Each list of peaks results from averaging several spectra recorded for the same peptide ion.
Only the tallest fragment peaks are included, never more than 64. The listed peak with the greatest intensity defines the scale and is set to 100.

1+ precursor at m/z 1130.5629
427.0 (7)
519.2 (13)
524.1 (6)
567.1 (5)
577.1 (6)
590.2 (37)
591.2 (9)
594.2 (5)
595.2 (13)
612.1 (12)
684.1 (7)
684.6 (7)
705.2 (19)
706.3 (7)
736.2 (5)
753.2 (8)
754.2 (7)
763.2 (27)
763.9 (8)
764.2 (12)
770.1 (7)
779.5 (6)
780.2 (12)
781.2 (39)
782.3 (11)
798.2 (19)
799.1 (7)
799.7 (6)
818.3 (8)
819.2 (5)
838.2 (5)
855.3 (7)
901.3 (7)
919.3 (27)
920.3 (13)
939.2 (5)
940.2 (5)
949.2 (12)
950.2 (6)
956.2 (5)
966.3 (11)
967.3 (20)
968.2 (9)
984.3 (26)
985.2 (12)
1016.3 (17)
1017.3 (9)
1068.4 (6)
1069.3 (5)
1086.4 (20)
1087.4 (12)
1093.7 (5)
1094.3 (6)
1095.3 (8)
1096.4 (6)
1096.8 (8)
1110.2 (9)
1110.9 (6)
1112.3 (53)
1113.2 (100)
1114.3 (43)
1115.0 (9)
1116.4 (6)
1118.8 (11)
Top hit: NPTIDAWWK
Conf.: 99%
Mods: none
Chemical formula: C54H75N13O14
Share of listed intensity explained: 43%
Backbone bonds with an ion: 8 of 8
From protein: Enterobactin synthase component B (entB, P0ADI4)
Residues whose order the peaks leave open: none
Assigned peaks:
427.0 (7) n/a
519.2 (13) y3
524.1 (6) n/a
567.1 (5) n/a
577.1 (6) n/a
590.2 (37) y4
591.2 (9) y4 isotope
594.2 (5) n/a
595.2 (13) n/a
612.1 (12) b6
684.1 (7) n/a
684.6 (7) n/a
705.2 (19) y5
706.3 (7) y5 isotope
736.2 (5) n/a
753.2 (8) n/a
754.2 (7) n/a
763.2 (27) n/a
763.9 (8) n/a
764.2 (12) n/a
770.1 (7) n/a
779.5 (6) n/a
780.2 (12) b7-H2O
781.2 (39) b7-NH3
782.3 (11) b7-NH3 isotope
798.2 (19) b7
799.1 (7) b7 isotope
799.7 (6) n/a
818.3 (8) y6
819.2 (5) y6 isotope
838.2 (5) n/a
855.3 (7) n/a
901.3 (7) n/a
919.3 (27) y7
920.3 (13) y7 isotope
939.2 (5) n/a
940.2 (5) n/a
949.2 (12) n/a
950.2 (6) n/a
956.2 (5) n/a
966.3 (11) b8-H2O
967.3 (20) n/a
968.2 (9) n/a
984.3 (26) b8
985.2 (12) b8 isotope
1016.3 (17) y8
1017.3 (9) y8 isotope
1068.4 (6) n/a
1069.3 (5) n/a
1086.4 (20) n/a
1087.4 (12) n/a
1093.7 (5) n/a
1094.3 (6) n/a
1095.3 (8) n/a
1096.4 (6) n/a
1096.8 (8) n/a
1110.2 (9) n/a
1110.9 (6) n/a
1112.3 (53) precursor-H2O
1113.2 (100) n/a
1114.3 (43) n/a
1115.0 (9) n/a
1116.4 (6) n/a
1118.8 (11) n/a

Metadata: The sample is from Escherichia coli. The experiment used CID for fragmentation. Fragment tolerance: 0.5 m/z.